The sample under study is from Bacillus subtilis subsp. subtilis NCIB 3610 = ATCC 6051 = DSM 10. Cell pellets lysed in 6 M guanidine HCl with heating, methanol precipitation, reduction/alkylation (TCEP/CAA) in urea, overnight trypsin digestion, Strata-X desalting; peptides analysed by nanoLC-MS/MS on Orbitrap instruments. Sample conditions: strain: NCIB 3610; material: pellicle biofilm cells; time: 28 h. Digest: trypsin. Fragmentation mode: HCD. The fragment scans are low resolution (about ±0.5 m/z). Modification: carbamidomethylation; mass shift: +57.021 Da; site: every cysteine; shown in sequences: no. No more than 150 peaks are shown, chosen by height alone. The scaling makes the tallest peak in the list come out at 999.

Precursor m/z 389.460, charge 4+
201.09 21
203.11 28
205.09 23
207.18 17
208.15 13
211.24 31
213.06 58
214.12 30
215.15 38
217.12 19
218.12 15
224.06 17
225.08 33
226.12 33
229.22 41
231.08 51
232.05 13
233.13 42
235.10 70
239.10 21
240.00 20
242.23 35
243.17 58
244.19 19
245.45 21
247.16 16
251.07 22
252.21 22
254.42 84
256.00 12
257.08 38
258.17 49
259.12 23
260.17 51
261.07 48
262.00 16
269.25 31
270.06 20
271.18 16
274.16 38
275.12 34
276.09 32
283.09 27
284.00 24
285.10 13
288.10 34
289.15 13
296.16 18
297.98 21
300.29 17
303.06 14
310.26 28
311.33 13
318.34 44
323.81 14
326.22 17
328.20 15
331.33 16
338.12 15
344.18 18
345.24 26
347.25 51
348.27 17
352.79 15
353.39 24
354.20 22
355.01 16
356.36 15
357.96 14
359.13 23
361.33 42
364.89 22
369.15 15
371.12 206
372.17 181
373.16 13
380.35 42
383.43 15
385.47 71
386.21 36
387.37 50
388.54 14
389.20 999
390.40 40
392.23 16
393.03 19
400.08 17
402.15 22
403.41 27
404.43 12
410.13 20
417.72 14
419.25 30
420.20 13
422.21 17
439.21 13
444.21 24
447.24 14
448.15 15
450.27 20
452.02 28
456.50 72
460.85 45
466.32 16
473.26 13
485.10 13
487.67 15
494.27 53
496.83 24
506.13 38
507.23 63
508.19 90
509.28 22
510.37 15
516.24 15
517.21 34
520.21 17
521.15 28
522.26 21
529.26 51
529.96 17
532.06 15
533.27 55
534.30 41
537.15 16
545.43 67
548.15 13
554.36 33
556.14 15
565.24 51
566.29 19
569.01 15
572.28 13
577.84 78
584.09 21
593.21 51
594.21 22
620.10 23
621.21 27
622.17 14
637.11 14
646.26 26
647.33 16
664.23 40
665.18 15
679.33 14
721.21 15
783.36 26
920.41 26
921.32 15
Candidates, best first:
- GLETPHHHLWSLK	near certain
Formula: C72H107N21O18; Share of listed intensity explained: 9%; Bonds covered: 8 of 12; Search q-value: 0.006; Taxon: Bacillus subtilis; Order taken from the database: G1-T4, L12-K13
Peak annotations: 260.17 -> y2 | 318.34 -> b6++ | 347.25 -> y3 | 392.23 -> y6++ | 460.85 -> y7++ | 529.26 -> y8++ | 533.27 -> y4 | 577.84 -> y9++ | 646.26 -> y5 | 783.36 -> y6 | 920.41 -> y7 | 921.32 -> y7 isotope